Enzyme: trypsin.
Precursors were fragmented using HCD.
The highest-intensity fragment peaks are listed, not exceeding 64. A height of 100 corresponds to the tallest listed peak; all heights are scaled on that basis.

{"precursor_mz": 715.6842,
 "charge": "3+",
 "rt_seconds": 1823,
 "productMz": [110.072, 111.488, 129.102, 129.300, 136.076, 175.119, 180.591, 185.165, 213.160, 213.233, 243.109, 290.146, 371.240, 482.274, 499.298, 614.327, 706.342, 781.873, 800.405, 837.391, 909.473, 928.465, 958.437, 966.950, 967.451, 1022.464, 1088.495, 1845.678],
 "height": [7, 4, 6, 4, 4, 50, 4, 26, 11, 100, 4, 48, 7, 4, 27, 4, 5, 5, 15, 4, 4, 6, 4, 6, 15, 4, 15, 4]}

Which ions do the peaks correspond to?
175.119 is y1; 371.240 is y3; 499.298 is y4; 614.327 is y5; 800.405 is y6; 928.465 is y7; 1088.495 is y8; 781.873 is y12++; 966.950 is y15++; 213.160 is b2; 482.274 is y4-NH3; 837.391 is y13-NH3++; 958.437 is y15-NH3++; 185.165 is a2; 243.109 is int NQ; 110.072 is imm(H)

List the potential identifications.
LVNQQHSLHC[+57.0215]QWDQPVR
Certainty: firm, 99%

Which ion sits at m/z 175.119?
The peak at m/z 175.119 is assigned to y1, which represents the last residue (R), charge 1+.